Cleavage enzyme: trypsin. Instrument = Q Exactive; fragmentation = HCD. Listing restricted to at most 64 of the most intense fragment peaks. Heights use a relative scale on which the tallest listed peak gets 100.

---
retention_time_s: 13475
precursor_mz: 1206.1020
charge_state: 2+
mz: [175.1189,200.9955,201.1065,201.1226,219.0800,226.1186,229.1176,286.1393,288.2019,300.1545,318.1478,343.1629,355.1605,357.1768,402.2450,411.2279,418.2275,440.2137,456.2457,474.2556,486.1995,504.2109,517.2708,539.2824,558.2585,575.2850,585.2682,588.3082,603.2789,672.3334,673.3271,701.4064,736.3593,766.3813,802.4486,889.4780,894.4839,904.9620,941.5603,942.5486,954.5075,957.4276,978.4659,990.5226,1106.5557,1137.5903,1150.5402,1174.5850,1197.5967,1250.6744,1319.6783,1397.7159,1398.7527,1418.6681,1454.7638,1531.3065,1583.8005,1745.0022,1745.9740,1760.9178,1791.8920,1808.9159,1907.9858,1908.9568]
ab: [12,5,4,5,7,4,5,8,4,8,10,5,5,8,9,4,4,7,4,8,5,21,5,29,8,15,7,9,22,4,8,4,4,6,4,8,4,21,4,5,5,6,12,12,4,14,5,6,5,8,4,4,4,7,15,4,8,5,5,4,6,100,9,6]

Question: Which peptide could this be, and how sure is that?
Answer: GEVAM[Oxidation]VPQEGFLFTSTLADNLR
ID confidence: high

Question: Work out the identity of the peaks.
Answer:
y1: 175.1189
y2: 288.2019
y3: 402.2450
y4: 517.2708
y5: 588.3082
y7: 802.4486
y8: 889.4780
y9: 990.5226
y10: 1137.5903
y11: 1250.6744
y13: 1454.7638
y14: 1583.8005
y16: 1808.9159
y16²⁺: 904.9620
y17: 1907.9858
y17²⁺: 954.5075
b3: 286.1393
b4: 357.1768
b5: 504.2109
b6: 603.2789
b9: 957.4276
y16-NH3: 1791.8920
b5-CH4SO: 440.2137
b5-H2O: 486.1995
b6-CH4SO: 539.2824
b6-H2O: 585.2682
a6: 575.2850
p-NH3²⁺: 1197.5967
int EV-CO: 201.1226
int AM[Oxidation]: 219.0800
int PQ: 226.1186
int EV: 229.1176
int EVA: 300.1545
int VAM[Oxidation]: 318.1478
int DNL: 343.1629
int PQE: 355.1605
int PQEGFL: 672.3334

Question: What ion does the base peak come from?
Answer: m/z 1808.9159 is labelled y16, which refers to the last 16 residues (PQEGFLFTSTLADNLR), charge 1+.

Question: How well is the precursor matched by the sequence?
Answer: The calculated m/z equals 1206.0992; accordingly, the error equals +2.3 ppm.